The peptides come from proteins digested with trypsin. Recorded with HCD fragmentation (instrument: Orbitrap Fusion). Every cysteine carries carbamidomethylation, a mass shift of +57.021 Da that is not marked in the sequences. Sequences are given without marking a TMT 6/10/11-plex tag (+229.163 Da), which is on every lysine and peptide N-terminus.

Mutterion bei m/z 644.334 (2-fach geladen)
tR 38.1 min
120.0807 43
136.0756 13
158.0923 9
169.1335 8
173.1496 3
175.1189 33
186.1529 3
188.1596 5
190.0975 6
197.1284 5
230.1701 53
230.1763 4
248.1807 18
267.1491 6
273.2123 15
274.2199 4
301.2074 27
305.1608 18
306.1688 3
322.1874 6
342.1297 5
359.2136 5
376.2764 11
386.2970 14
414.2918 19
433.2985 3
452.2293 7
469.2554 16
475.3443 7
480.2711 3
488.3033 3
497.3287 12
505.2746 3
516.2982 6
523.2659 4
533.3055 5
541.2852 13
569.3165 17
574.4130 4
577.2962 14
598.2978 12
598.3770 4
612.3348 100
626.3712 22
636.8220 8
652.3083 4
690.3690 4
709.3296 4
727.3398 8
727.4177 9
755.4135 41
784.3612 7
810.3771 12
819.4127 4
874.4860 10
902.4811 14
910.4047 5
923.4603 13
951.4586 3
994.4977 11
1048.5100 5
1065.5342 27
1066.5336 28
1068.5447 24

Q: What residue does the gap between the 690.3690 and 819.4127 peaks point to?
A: Subtraction gives 129.0437, which matches the residue mass of glutamate (E) (129.0426).

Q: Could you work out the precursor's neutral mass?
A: Result 1286.653 Da; calc: (m/z − 1.00728) × 2.

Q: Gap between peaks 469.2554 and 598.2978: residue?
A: The step is 129.0424; glutamate (E) has residue mass 129.0426 and matches it.

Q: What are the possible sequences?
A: ALM(+15.99)EEFFR
Probability correct: 99%
Could also be: none

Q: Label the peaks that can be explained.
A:
120.0807 imm. F
158.0923 y(1)-NH3
175.1189 y(1)
230.1701 whole tag
273.2123 a(1)
301.2074 b(1)
305.1608 y(2)-NH3
322.1874 y(2)
386.2970 a(2)
414.2918 b(2)
452.2293 y(3)-NH3
469.2554 y(3)
497.3287 b(3)-CH4SO
598.2978 y(4)
612.3348 precursor-CH4SO²⁺
626.3712 b(4)-CH4SO
690.3690 b(4)
709.3296 y(5)-H2O
727.3398 y(5)
755.4135 b(5)-CH4SO
810.3771 y(6)-CH4SO
819.4127 b(5)
902.4811 b(6)-CH4SO
923.4603 y(7)-CH4SO

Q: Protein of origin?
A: Dual specificity calcium/calmodulin-dependent 3',5'-cyclic nucleotide phosphodiesterase 1B (Pde1b, Q01066), residues 386 to 393.